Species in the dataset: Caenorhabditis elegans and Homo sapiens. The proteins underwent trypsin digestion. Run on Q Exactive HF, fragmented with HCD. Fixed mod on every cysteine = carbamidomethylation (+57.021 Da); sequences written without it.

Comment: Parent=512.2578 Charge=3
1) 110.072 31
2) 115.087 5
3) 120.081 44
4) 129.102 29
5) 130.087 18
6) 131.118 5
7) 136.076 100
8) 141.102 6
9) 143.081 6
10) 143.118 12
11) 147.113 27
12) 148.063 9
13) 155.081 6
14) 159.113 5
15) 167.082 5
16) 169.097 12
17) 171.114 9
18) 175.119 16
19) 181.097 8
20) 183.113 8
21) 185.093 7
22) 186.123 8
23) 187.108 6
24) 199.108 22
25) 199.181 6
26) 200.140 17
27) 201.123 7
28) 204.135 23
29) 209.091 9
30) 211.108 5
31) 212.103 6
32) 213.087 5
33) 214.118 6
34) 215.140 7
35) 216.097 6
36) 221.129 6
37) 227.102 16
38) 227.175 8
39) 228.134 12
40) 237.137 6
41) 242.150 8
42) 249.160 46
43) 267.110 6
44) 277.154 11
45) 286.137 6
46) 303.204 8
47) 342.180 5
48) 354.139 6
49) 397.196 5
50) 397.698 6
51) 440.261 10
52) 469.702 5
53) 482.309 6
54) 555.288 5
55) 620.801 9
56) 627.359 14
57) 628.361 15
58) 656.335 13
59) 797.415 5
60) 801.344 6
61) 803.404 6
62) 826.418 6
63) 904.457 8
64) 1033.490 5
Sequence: YLQPETFTDHVGK - 99%
Mass error: +3.4 ppm
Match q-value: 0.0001
Protein: Mediator of RNA polymerase II transcription subunit 17 (mdt-17, Q9NAL4)
Protein's organism: Caenorhabditis elegans
What each peak is:
136.076 Y immonium
249.160 a2+
120.081 F immonium
110.072 H immonium
129.102 y1-H2O+
147.113 y1+
204.135 y2+
199.108 internal PE-CO
130.087 y1-NH3+
227.102 internal PE
656.335 y6+
277.154 b2+
440.261 y4+
209.091 internal PE-H2O
620.801 y11-H2O++
303.204 y3+
186.123 y2-H2O+
242.150 internal LQ
904.457 y8+
187.108 y2-NH3+
354.139 internal TDH
237.137 internal HV
803.404 y7+
1033.490 y9+
555.288 y5+